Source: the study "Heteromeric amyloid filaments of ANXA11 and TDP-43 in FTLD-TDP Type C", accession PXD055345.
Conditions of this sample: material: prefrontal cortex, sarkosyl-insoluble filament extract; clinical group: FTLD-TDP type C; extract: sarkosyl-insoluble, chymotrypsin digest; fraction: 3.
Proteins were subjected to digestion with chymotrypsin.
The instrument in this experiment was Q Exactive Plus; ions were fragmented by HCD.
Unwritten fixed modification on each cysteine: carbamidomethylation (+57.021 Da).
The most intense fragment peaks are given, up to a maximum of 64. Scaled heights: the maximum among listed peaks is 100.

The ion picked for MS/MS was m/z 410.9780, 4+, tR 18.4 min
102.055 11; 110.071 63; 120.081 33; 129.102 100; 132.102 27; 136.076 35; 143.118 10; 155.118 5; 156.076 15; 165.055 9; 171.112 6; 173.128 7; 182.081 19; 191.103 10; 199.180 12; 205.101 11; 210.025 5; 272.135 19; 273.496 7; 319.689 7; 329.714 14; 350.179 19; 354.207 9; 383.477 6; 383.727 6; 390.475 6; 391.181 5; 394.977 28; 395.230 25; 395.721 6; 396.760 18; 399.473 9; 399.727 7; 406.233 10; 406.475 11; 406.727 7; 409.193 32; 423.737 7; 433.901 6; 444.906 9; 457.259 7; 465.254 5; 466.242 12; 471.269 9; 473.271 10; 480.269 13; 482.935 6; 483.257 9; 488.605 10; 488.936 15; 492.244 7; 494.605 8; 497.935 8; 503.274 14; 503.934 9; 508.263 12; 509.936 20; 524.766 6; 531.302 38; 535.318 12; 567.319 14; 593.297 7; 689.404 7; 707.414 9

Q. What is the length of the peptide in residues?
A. Its length is 13 residues.

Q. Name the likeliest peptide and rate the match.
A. {"RDHVKAM[Oxidation]EERKLL": "99%"}

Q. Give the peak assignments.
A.
immonium E 102.06
immonium H 110.07
y1+ 132.10
b3++ 205.10
b2+ 272.14
y5++ 329.71
b3-H2O+ 391.18
parent-CH4SO++++ 394.98
parent-CH4SO++++ 13C 395.23
parent-H2O++++ 406.48
parent-H2O++++ 13C 406.73
b3+ 409.19
y11+++ 457.26
b11+++ 466.24
a4+ 480.27
b8++ 492.24
y8++ 503.27
b12+++ 503.93
b4+ 508.26
y9-CH4SO++ 535.32
y9++ 567.32

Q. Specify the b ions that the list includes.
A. b2, b3, b4, b8, b11 and b12.

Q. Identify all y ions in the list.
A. y1, y5, y8, y9 and y11.